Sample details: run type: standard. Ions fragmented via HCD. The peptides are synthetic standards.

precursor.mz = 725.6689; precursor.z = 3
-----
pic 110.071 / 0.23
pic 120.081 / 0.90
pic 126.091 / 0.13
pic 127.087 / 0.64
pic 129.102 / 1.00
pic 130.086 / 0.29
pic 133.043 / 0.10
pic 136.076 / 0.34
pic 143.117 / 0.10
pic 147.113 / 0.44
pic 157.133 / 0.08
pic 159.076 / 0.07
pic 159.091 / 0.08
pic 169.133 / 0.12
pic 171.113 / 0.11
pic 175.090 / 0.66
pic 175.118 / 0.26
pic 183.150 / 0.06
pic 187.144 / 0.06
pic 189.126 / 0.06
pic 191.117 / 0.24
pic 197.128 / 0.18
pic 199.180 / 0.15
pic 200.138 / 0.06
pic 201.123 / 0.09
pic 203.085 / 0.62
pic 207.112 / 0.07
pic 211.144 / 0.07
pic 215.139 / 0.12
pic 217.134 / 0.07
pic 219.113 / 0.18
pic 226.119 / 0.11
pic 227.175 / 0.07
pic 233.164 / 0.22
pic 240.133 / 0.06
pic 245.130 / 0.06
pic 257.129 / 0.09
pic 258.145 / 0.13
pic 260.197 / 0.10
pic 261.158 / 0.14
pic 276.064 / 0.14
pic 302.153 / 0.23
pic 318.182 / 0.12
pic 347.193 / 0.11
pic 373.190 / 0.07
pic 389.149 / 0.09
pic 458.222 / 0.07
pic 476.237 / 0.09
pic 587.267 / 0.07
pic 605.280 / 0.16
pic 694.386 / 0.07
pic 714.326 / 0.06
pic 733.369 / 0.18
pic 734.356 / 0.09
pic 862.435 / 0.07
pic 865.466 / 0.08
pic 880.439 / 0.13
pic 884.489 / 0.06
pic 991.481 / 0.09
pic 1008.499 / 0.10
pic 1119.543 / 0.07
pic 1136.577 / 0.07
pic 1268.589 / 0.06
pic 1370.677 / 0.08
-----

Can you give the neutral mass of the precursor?
Using (m/z − 1.00728) × 3, the mass is 2173.985 Da.

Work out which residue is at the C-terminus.
Lysine, i.e. K.

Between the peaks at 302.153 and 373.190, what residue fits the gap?
The interval measures 71.037 and matches alanine (A), residue mass 71.037.

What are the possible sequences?
* AMVAFLDC(+57.02)MQQFKEEAEK: 99%

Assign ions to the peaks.
120.081 [F immonium] | 129.102 [y1-H2O] | 130.086 [y1-NH3] | 133.043 [C(cam) immonium] | 143.117 [internal VA-CO] | 147.113 [y1] | 171.113 [internal VA] | 175.090 [a2] | 191.117 [internal AF-CO] | 203.085 [b2] | 219.113 [internal AF] | 233.164 [internal FL-CO] | 258.145 [y2-H2O] | 261.158 [internal FL] | 276.064 [internal DC(+57.02)] | 302.153 [b3] | 318.182 [internal VAF] | 347.193 [y3] | 373.190 [b4] | 389.149 [internal LDC(+57.02)] | 458.222 [y4-H2O] | 476.237 [y4] | 587.267 [y5-H2O] | 605.280 [y5] | 714.326 [y11²⁺] | 733.369 [y6] | 862.435 [y7-H2O] | 880.439 [y7] | 991.481 [y8-NH3] | 1008.499 [y8] | 1119.543 [y9-NH3]

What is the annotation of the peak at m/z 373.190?
The ion observed at m/z 373.190 is b4. It represents the first 4 residues (AMVA), charge 1+.